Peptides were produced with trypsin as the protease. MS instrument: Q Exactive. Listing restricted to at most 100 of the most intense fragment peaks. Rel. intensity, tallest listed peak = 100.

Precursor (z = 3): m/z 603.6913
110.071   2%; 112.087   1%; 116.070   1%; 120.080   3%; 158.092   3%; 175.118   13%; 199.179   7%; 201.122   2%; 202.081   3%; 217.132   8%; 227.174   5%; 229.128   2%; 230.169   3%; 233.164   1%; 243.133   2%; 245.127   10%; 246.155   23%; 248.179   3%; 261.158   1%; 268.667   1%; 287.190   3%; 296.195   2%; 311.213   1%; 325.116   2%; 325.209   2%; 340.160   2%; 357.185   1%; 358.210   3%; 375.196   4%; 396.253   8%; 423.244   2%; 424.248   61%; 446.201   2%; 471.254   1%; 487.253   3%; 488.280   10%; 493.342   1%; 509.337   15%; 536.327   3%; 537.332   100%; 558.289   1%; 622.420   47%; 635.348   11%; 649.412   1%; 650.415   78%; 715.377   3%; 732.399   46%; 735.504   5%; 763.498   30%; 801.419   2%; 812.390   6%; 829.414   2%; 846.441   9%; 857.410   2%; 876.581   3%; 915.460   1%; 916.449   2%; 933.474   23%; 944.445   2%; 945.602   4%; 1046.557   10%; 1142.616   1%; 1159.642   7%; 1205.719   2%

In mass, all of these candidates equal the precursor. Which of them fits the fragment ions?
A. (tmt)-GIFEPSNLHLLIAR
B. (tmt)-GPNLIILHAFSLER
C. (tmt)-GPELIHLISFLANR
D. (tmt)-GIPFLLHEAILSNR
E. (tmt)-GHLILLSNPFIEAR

The answer is E. The number of matched b and y ions is 3 for A, 2 for B, 2 for C, 2 for D and 16 for E.

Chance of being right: 0.99
Peak identities:
b3	537.332
b4	650.415
b2	424.248
a4	622.420
y6	732.399
b5	763.498
y8	933.474
y2	246.155
a3	509.337
y1	175.118
y5	635.348
y9	1046.557
y4	488.280
internal-PF	245.127
y7	846.441
internal-PF-CO	217.132
a2	396.253
internal-LI-CO	199.179
y10	1159.642
a5	735.504
internal-LI	227.174
y3	375.196
b7-H2O	945.602
b6	876.581
internal-PFI	358.210
whole tag	230.169
b1	287.190
y6-NH3	715.377
imm F	120.080
internal-PFIE	487.253
y1-NH3	158.092
internal-SN	202.081
y2-NH3	229.128
y8-NH3	916.449
y7-NH3	829.414
internal-LS	201.122
imm H	110.071
internal-SNPF	446.201
internal-IE	243.133
y4-NH3	471.254
internal-PFIEA	558.289
imm R-NH3	112.087
internal-FI-CO	233.164
internal-FI	261.158
y3-H2O	357.185
y10-NH3	1142.616
y8-H2O	915.460